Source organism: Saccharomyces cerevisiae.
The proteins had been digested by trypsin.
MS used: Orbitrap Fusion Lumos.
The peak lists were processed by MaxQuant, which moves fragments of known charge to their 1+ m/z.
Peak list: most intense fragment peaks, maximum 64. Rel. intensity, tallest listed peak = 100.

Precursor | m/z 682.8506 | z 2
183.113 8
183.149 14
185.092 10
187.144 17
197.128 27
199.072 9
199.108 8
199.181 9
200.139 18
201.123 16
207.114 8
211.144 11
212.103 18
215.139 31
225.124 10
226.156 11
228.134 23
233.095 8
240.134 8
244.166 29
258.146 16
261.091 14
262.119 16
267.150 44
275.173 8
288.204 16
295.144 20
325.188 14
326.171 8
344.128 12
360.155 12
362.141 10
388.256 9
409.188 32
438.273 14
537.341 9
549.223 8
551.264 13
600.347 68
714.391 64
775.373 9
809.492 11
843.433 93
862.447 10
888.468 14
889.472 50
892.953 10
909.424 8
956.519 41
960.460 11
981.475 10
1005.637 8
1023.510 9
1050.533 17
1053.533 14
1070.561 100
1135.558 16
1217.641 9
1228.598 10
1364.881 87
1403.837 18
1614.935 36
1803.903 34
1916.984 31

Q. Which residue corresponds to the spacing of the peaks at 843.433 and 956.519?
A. Subtraction gives 113.086, which matches the residue mass of leucine or isoleucine (L/I) (113.084).

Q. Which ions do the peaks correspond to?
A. a2 = 267.150, y2 = 288.204, b2 = 295.144, b3 = 409.188, y5 = 600.347, y6 = 714.391, y7 = 843.433, y8 = 956.519, y9-NH3 = 1053.533, y9 = 1070.561

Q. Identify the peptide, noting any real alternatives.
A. FFNLENPQSLR (secure, 99%)

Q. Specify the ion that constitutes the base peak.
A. What appears at m/z 1070.561 is y9, namely the last 9 residues (NLENPQSLR), charge 1+.